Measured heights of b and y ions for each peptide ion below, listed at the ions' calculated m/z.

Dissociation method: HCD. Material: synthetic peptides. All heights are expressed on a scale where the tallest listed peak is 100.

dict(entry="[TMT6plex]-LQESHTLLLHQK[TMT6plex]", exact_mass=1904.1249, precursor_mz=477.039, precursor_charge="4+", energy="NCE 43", mass_to_charge=[321.200, 343.254, 376.276, 377.742, 412.727, 434.284, 463.251, 471.313, 490.826, 504.334, 519.793, 541.350, 576.335, 600.355, 641.393, 687.387, 754.477, 824.446, 867.561, 925.494, 1038.578], RelativeIntensity=[33, 53, 100, 5, 45, 3, 73, 52, 2, 99, 14, 2, 3, 53, 26, 44, 7, 4, 3, 1, 2], annotation=["y3(2+)", "b1", "y1", "y4(2+)", "b5(2+)", "y5(2+)", "b6(2+)", "b2", "y6(2+)", "y2", "b7(2+)", "y7(2+)", "b8(2+)", "b3", "y3", "b4", "y4", "b5", "y5", "b6", "b7"])

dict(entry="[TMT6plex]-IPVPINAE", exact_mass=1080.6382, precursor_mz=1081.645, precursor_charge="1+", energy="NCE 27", mass_to_charge=[333.140, 343.254, 440.307, 539.375, 543.277, 636.428, 642.346, 739.398, 749.512, 863.555, 934.592], RelativeIntensity=[6, 63, 8, 100, 87, 1, 2, 86, 18, 12, 14], annotation=["y3", "b1", "b2", "b3", "y5", "b4", "y6", "y7", "b5", "b6", "b7"])

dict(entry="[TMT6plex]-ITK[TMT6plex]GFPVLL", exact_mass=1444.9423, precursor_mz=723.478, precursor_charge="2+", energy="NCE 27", mass_to_charge=[245.186, 343.254, 429.794, 441.307, 444.302, 503.328, 551.855, 601.389, 645.397, 657.931, 801.560, 858.581, 1005.650, 1103.703], RelativeIntensity=[3, 6, 1, 12, 2, 30, 4, 75, 1, 100, 2, 1, 10, 4], annotation=["y2", "b1", "b4(2+)", "y4", "b2", "b5(2+)", "b6(2+)", "b7(2+)", "y6", "b8(2+)", "b3", "b4", "b5", "y8"])

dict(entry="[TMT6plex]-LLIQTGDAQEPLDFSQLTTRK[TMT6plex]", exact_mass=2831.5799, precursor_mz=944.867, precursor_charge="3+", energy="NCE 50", mass_to_charge=[343.254, 376.276, 456.338, 532.377, 569.422, 605.361, 633.424, 697.481, 734.472, 798.529, 847.556, 855.550, 970.577, 975.615, 1041.614, 1062.647, 1169.673, 1209.715, 1324.742, 1534.879], RelativeIntensity=[100, 22, 92, 2, 45, 1, 3, 22, 2, 4, 2, 2, 18, 1, 3, 3, 1, 6, 1, 2], annotation=["b1", "y1", "b2", "y2", "b3", "y8(2+)", "y3", "b4", "y4", "b5", "y5", "b6", "b7", "y6", "b8", "y7", "b9", "y8", "y9", "y11"])

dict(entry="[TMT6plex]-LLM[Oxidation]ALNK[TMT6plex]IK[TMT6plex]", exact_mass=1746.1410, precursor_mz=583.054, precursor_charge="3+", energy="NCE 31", mass_to_charge=[343.254, 376.276, 423.812, 456.338, 480.834, 489.360, 537.376, 572.895, 603.374, 629.901, 646.412, 674.411, 686.444, 702.954, 787.495, 960.661], RelativeIntensity=[91, 73, 18, 36, 36, 36, 27, 45, 18, 55, 36, 18, 45, 100, 27, 18], annotation=["b1", "y1", "y3(2+)", "b2", "y4(2+)", "y2", "y5(2+)", "y6(2+)", "b3", "b7(2+)", "y7(2+)", "b4", "b8(2+)", "y8(2+)", "b5", "y4"])

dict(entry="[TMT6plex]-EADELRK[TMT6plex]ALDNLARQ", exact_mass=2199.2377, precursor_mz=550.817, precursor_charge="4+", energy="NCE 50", mass_to_charge=[147.076, 303.178, 359.213, 374.215, 430.250, 434.259, 472.256, 487.299, 509.649, 533.975, 545.277, 571.989, 601.342, 609.684, 629.377, 633.363, 674.319, 685.397, 686.403, 716.369, 787.404, 800.459, 829.453, 857.480, 900.490, 943.505], RelativeIntensity=[18, 6, 29, 10, 21, 2, 4, 8, 3, 34, 100, 13, 32, 2, 3, 3, 38, 3, 7, 10, 6, 2, 6, 2, 9, 5], annotation=["y1", "y2", "b1", "y3", "b2", "b7(3+)", "b6(2+)", "y4", "y11(3+)", "b10(3+)", "b3", "b11(3+)", "y5", "b12(3+)", "y9(2+)", "b13(3+)", "b4", "b14(3+)", "b8(2+)", "y6", "b5", "b10(2+)", "y7", "b11(2+)", "y8", "b6"])

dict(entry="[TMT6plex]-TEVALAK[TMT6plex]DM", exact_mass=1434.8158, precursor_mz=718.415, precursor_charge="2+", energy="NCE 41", mass_to_charge=[331.218, 460.260, 559.329, 586.376, 622.343, 630.366, 643.890, 693.380, 743.450, 806.464, 814.487, 877.501, 976.570, 1105.612], RelativeIntensity=[29, 89, 60, 6, 27, 100, 20, 35, 49, 24, 42, 30, 11, 9], annotation=["b1", "b2", "b3", "b7(2+)", "y3", "b4", "b8(2+)", "y4", "b5", "y5", "b6", "y6", "y7", "y8"])

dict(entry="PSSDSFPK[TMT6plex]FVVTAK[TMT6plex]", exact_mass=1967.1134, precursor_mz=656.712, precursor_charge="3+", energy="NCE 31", mass_to_charge=[185.092, 272.124, 376.276, 387.151, 447.313, 474.183, 538.285, 548.361, 611.819, 621.251, 625.915, 647.429, 661.353, 674.442, 710.887, 746.497, 747.976, 761.411, 791.492, 849.006, 892.522, 936.038, 1222.631], RelativeIntensity=[14, 4, 18, 27, 15, 5, 11, 41, 16, 6, 8, 51, 23, 100, 13, 15, 17, 3, 31, 13, 32, 37, 2], annotation=["b2", "b3", "y1", "b4", "y2", "b5", "b8(2+)", "y3", "b9(2+)", "b6", "y7(2+)", "y4", "b10(2+)", "y8(2+)", "b11(2+)", "y5", "y9(2+)", "b12(2+)", "y10(2+)", "y11(2+)", "y12(2+)", "y13(2+)", "b9"])

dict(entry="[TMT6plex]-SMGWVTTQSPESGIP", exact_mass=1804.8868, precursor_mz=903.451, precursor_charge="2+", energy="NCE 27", mass_to_charge=[116.071, 502.251, 599.304, 691.344, 790.412, 891.460, 992.507, 1120.566, 1207.598, 1433.693, 1577.747], RelativeIntensity=[9, 4, 6, 15, 50, 33, 17, 54, 100, 6, 14], annotation=["y1", "y5", "y6", "b4", "b5", "b6", "b7", "b8", "b9", "b11", "b13"])

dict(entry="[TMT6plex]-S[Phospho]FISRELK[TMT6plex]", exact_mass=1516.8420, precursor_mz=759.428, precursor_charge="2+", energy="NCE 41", mass_to_charge=[376.276, 387.755, 397.169, 431.271, 487.813, 489.360, 561.348, 618.402, 774.503, 861.536, 974.620, 1121.688], RelativeIntensity=[100, 2, 5, 9, 6, 61, 16, 39, 8, 11, 6, 4], annotation=["y1", "y4(2+)", "b1", "y5(2+)", "y6(2+)", "y2", "y7(2+)", "y3", "y4", "y5", "y6", "y7"])

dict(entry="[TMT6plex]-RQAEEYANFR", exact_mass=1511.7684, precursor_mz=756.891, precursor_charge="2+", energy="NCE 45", mass_to_charge=[175.119, 322.187, 386.271, 422.230, 436.230, 503.761, 507.267, 514.330, 539.280, 585.367, 596.301, 669.836, 670.331, 714.410, 799.373, 843.452, 928.416, 999.453, 1006.516, 1077.553, 1127.512, 1191.596], RelativeIntensity=[100, 21, 37, 73, 10, 28, 12, 7, 13, 6, 12, 2, 32, 25, 16, 41, 10, 15, 15, 8, 14, 12], annotation=["y1", "y2", "b1", "b5(2+)", "y3", "b6(2+)", "y4", "b2", "b7(2+)", "b3", "b8(2+)", "b9(2+)", "y5", "b4", "y6", "b5", "y7", "y8", "b6", "b7", "y9", "b8"])

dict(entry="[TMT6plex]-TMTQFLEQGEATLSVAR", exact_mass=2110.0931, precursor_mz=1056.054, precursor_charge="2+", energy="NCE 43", mass_to_charge=[175.119, 246.156, 331.218, 345.224, 432.257, 462.258, 563.306, 646.388, 691.365, 717.425, 838.433, 903.489, 951.517, 1031.548, 1080.560, 1160.591, 1208.618, 1273.675, 1420.743, 1548.802], RelativeIntensity=[71, 18, 100, 9, 19, 62, 42, 11, 93, 40, 72, 21, 37, 21, 30, 15, 12, 18, 10, 9], annotation=["y1", "y2", "b1", "y3", "y4", "b2", "b3", "y6", "b4", "y7", "b5", "y9", "b6", "y10", "b7", "y11", "b8", "y12", "y13", "y14"])

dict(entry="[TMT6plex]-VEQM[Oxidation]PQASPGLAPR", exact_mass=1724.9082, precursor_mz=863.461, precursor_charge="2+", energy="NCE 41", mass_to_charge=[175.119, 272.172, 329.239, 343.209, 456.293, 458.281, 497.277, 513.314, 586.340, 610.367, 697.399, 733.375, 768.436, 896.495, 958.487, 993.548, 1029.524, 1116.556], RelativeIntensity=[23, 37, 68, 13, 6, 100, 5, 4, 93, 50, 19, 13, 18, 7, 4, 83, 1, 1], annotation=["y1", "y2", "b1", "y3", "y4", "b2", "y10(2+)", "y5", "b3", "y6", "y7", "b4", "y8", "y9", "b6", "y10", "b7", "b8"])

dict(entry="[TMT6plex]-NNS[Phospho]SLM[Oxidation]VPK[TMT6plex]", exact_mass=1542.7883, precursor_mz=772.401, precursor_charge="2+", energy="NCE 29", mass_to_charge=[344.213, 376.276, 458.256, 473.328, 572.397, 625.254, 719.432, 825.371, 832.516, 919.548, 972.406, 1071.474], RelativeIntensity=[8, 17, 9, 100, 13, 3, 7, 7, 3, 10, 7, 12], annotation=["b1", "y1", "b2", "y2", "y3", "b3", "y4", "b5", "y5", "y6", "b6", "b7"])